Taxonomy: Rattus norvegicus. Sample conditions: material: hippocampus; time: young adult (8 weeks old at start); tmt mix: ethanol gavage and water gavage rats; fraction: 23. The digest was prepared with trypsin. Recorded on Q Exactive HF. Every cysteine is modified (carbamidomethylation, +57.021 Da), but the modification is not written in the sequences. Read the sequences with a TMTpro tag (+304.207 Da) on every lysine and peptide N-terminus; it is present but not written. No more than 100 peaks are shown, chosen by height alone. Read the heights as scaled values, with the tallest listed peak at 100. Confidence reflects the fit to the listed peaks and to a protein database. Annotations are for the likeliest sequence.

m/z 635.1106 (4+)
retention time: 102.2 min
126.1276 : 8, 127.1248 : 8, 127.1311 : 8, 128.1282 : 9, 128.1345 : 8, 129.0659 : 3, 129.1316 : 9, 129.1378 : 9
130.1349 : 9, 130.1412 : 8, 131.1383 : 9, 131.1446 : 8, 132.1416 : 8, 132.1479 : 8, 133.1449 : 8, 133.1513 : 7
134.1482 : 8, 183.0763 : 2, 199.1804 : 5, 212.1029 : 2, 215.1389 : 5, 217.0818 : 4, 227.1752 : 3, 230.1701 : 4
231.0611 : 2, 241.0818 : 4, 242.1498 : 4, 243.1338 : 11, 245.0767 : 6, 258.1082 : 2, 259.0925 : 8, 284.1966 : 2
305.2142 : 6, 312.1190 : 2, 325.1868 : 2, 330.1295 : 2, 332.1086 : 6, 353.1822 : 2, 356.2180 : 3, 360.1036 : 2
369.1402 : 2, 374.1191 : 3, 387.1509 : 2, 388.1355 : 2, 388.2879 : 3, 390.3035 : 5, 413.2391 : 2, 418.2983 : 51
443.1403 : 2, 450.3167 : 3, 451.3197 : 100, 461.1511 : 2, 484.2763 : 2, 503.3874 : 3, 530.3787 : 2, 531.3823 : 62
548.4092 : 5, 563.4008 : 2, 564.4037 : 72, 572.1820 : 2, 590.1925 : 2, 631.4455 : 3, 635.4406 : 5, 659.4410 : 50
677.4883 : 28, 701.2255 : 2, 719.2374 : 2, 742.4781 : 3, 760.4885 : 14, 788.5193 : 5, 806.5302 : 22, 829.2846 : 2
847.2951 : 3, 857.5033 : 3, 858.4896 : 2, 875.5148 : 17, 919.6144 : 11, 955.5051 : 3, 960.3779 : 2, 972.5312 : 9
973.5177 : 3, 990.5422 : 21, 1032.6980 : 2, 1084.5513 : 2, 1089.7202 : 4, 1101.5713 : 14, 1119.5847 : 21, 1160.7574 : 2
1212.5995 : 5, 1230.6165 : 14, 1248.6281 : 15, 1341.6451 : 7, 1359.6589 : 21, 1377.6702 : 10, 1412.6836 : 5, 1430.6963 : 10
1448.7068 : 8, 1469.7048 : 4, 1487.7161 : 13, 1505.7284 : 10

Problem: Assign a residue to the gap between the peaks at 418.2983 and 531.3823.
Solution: gap=113.0840; residue=leucine or isoleucine (L/I); residue mass=113.0841

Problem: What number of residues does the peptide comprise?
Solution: It contains 17 residues.

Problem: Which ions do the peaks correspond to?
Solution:
451.3197  y1
564.4037  y2
677.4883  y3
806.5302  y4
919.6144  y5
1032.6980  y6
1089.7202  y7
1160.7574  y8
418.2983  b1
531.3823  b2
659.4410  b3
760.4885  b4
875.5148  b5
990.5422  b6
1119.5847  b7
1248.6281  b8
1377.6702  b9
1448.7068  b10
1505.7284  b11
788.5193  y4-H2O
742.4781  b4-H2O
857.5033  b5-H2O
858.4896  b5-NH3
972.5312  b6-H2O
973.5177  b6-NH3
1101.5713  b7-H2O
1230.6165  b8-H2O
1359.6589  b9-H2O
1430.6963  b10-H2O
1487.7161  b11-H2O
390.3035  a1
503.3874  a2
631.4455  a3
129.0659  internal AG
199.1804  internal LL-CO
215.1389  internal LE-CO
217.0818  internal TD
227.1752  internal LL
231.0611  internal DD
241.0818  internal EE-H2O
242.1498  internal LQ
243.1338  internal LE
245.0767  internal DE
258.1082  internal EAG
259.0925  internal EE
284.1966  internal GLL
312.1190  internal EEA-H2O
330.1295  internal EEA
332.1086  internal TDD
356.2180  internal LLE
360.1036  internal DDE
374.1191  internal DEE
387.1509  internal EEAG
388.1355  internal EEE
413.2391  internal GLLE
461.1511  internal TDDE
305.2142  tag ion
126.1276  reporter
127.1248  reporter
127.1311  reporter
128.1282  reporter
128.1345  reporter
129.1316  reporter
129.1378  reporter
130.1349  reporter
130.1412  reporter
131.1383  reporter
131.1446  reporter
132.1416  reporter
132.1479  reporter
133.1449  reporter
133.1513  reporter
134.1482  reporter

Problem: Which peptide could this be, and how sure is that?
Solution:
  LLQTDDEEEAGLLELLK - 0.99

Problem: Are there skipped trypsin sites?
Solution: Missed cleavages: none.